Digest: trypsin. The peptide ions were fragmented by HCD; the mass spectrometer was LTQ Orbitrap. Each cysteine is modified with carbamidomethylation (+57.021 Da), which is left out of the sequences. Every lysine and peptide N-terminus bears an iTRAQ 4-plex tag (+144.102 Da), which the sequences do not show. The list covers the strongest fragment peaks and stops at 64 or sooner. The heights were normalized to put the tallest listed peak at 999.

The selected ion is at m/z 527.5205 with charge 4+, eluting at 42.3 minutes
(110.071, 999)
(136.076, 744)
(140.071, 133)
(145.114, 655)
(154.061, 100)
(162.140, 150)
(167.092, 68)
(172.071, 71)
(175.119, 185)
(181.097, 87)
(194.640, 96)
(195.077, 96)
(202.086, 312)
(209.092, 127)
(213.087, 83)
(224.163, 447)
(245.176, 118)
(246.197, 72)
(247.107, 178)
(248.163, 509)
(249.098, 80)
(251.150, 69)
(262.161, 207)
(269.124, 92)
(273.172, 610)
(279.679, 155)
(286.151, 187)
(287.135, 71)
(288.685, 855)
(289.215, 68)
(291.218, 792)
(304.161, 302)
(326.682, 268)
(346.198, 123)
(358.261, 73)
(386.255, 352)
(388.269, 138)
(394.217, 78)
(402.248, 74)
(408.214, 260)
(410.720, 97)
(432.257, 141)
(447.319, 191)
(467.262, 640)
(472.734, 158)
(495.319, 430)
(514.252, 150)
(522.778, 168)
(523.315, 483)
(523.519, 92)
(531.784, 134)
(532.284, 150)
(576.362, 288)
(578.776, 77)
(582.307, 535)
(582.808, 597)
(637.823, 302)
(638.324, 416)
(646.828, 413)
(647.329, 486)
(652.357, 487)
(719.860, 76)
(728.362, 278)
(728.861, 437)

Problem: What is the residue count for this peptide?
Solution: Peptide length = 14 residues.

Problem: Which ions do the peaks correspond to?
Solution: 110.071 (imm. H) | 288.685 (y3(2+)) | 291.218 (y1) | 136.076 (imm. Y) | 467.262 (y6(2+)) | 273.172 (b1) | 582.808 (y8(2+) 13C) | 582.307 (y8(2+)) | 652.357 (b4) | 647.329 (y9(2+) 13C) | 523.315 (b3) | 224.163 (y2(2+)) | 728.861 (y10(2+) 13C) | 495.319 (a3) | 638.324 (y9-NH3(2+)) | 646.828 (y9(2+)) | 386.255 (b2) | 637.823 (y9-H2O(2+)) | 576.362 (y3) | 728.362 (y10(2+)) | 326.682 (b4(2+)) | 408.214 (b5(2+)) | 262.161 (b3(2+)) | 447.319 (y2) | 286.151 (ER internal) | 522.778 (y7-H2O(2+)) | 472.734 (b6(2+)) | 279.679 (y3-H2O(2+)) | 514.252 (b7-H2O(2+)) | 532.284 (y7(2+) 13C) | 531.784 (y7(2+)) | 346.198 (y4(2+)) | 245.176 (a1) | 410.720 (y5(2+)) | 578.776 (b8-H2O(2+)) | 358.261 (a2) | 251.150 (LH internal)

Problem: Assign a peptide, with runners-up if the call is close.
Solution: QLHEYETELEDERK, probability 99%

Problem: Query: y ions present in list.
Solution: y1, y2, y3, y4, y5, y6, y7, y8, y9 and y10.